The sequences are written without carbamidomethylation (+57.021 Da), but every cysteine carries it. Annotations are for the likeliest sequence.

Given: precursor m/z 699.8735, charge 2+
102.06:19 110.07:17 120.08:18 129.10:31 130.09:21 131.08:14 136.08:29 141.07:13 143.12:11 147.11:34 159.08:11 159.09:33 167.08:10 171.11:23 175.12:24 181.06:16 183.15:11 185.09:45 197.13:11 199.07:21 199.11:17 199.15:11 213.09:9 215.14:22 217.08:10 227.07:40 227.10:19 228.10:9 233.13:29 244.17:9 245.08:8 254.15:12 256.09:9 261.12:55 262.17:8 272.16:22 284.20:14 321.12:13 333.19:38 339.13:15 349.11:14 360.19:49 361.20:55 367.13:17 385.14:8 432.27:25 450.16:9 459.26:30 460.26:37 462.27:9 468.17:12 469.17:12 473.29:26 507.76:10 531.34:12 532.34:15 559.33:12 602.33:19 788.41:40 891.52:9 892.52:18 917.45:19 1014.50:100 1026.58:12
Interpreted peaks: 175.12 is y1 +R, 473.29 is y4 +AQV, 602.33 is y5 +E, 788.41 is y6 +W, 917.45 is y7 +E, 1014.50 is y8 +P, 507.76 is y8(2+), 171.11 is b2 +LG, 284.20 is b3 +L, 143.12 is a2, 254.15 is int GLT-18, 272.16 is int GLT, 102.06 is E immonium, 159.09 is W immonium
Call: LGLTPEWEAQVR (0.99)
PTMs: none; Elemental formula: C63H99N17O19; Precursor mass error: +1.5 ppm; Bonds covered: 8 of 11; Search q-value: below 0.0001; Taxon: Neurospora crassa; Measured neutral mass: 1397.732 Da; Order not fixed by the main ion series: L1-G2, A9-V11

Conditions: The sample derives from Neurospora crassa. Experimental condition: strain: FGSC 2489; genotype: wild type; medium: Vogel's salts, pre-grown on 2% sucrose; treatment: cellobiose; dose: 0.5%; time: 2 minute. Digestion was done with trypsin. The data come from Q Exactive.